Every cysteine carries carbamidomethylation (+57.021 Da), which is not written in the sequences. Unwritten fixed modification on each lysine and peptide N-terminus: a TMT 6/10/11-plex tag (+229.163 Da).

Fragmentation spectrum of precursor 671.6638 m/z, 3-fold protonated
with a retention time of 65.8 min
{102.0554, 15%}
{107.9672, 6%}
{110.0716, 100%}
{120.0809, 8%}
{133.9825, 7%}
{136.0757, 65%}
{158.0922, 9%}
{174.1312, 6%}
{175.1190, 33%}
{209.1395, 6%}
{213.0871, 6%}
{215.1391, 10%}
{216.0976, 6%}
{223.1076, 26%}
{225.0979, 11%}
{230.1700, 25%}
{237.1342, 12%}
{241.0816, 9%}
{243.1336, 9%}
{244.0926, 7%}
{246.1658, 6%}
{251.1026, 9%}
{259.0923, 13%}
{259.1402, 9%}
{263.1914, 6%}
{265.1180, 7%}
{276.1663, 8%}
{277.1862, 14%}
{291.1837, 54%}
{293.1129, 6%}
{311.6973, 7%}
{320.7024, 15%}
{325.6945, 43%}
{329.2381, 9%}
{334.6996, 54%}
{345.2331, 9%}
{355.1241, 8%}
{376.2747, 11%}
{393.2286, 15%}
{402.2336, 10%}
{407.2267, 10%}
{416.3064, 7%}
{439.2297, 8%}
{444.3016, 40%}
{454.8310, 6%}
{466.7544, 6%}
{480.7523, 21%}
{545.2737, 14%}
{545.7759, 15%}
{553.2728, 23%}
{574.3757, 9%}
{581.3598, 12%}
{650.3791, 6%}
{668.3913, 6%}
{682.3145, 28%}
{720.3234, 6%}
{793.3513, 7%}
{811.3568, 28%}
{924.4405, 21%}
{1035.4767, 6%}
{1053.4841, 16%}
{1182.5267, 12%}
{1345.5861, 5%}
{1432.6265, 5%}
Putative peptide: no reliable match

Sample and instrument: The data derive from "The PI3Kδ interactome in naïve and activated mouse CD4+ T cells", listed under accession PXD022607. The sample was obtained from Mus musculus. Peptides were generated by digestion with trypsin. Peptides were fragmented with HCD and the spectra were recorded on Q Exactive Plus.